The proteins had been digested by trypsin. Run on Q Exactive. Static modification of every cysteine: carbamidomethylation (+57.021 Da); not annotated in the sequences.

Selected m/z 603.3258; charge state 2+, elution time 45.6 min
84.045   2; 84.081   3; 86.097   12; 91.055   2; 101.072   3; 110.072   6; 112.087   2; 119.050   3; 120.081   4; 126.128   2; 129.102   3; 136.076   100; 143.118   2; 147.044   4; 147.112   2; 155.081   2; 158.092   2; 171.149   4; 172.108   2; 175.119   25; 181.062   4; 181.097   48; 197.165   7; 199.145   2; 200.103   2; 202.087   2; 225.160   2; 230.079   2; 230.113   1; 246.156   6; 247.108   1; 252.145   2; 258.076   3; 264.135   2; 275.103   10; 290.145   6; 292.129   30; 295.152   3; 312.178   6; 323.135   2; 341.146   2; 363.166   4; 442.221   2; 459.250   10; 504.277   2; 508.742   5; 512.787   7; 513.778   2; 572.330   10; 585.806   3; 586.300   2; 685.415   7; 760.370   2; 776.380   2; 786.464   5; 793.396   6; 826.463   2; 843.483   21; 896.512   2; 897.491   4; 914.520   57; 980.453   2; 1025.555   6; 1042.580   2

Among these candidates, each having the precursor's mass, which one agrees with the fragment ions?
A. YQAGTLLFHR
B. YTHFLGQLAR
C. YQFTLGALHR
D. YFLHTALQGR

A. Totals of matched b and y ions: 11 for A, 3 for B, 5 for C and 2 for D.

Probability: 99%
Annotated peaks: 136.076 -> imm(Y) | 914.520 -> y8 | 292.129 -> b2 | 175.119 -> y1 | 843.483 -> y7 | 86.097 -> imm(L/I) | 275.103 -> b2-NH3 | 459.250 -> y3 | 572.330 -> y4 | 685.415 -> y5 | 512.787 -> y9-H2O++ | 312.178 -> y2 | 110.072 -> imm(H) | 1025.555 -> y9-NH3 | 786.464 -> y6 | 897.491 -> y8-NH3 | 363.166 -> b3 | 120.081 -> imm(F) | 295.152 -> y2-NH3 | 101.072 -> imm(Q) | 896.512 -> y8-H2O | 84.045 -> imm(Q-NH3) | 442.221 -> y3-NH3 | 264.135 -> a2 | 200.103 -> QA internal | 158.092 -> y1-NH3 | 112.087 -> imm(R-NH3) | 1042.580 -> y9 | 172.108 -> QA-CO internal | 826.463 -> y7-NH3 | 230.113 -> AGT internal